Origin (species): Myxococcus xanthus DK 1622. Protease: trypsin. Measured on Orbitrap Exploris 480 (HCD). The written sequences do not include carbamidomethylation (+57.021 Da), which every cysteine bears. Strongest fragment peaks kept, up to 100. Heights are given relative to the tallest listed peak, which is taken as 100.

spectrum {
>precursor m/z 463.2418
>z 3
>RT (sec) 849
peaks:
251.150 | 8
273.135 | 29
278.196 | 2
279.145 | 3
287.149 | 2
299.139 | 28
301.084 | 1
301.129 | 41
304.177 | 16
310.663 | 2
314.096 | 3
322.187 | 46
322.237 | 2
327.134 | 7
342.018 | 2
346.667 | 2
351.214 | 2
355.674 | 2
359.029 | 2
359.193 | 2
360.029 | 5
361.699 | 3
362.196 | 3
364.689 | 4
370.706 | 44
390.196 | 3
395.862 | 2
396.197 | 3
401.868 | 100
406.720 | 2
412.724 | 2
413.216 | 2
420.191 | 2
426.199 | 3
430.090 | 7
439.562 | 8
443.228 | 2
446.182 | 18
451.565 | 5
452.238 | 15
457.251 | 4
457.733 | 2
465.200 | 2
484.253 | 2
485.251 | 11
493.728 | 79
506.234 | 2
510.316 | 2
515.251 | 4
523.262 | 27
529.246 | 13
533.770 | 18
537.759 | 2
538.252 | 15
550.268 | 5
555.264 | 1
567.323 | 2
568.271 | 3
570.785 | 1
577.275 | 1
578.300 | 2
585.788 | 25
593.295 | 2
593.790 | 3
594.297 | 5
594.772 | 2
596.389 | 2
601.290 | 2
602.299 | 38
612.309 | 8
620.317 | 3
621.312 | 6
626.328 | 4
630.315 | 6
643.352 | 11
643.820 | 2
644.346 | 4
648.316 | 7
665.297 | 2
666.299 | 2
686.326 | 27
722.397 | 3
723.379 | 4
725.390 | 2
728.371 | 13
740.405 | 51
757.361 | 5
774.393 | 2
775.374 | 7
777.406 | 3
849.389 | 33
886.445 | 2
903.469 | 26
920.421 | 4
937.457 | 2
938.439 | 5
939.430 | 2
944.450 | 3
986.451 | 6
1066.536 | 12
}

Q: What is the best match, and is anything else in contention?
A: AIHYYPPRGDAK (secure)

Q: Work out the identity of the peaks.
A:
304.177 → b_3-18
322.187 → b_3
351.214 → PPR internal
361.699 → y_7-18(2+)
362.196 → y_7-17(2+)
370.706 → y_7(2+)
390.196 → y_4
401.868 → y_10(3+)
439.562 → y_11(3+)
443.228 → y_8-18(2+)
452.238 → y_8(2+)
485.251 → b_4
523.262 → PPRGD internal
533.770 → y_9(2+)
577.275 → b_10-17(2+)
585.788 → b_10(2+)
593.295 → y_10-18(2+)
593.790 → y_10-17(2+)
594.297 → PPRGDA internal
602.299 → y_10(2+)
620.317 → a_5
621.312 → b_11(2+)
626.328 → y_6-17
643.352 → y_6
648.316 → b_5
722.397 → y_7-18
723.379 → y_7-17
740.405 → y_7
886.445 → y_8-17
903.469 → y_8
1066.536 → y_9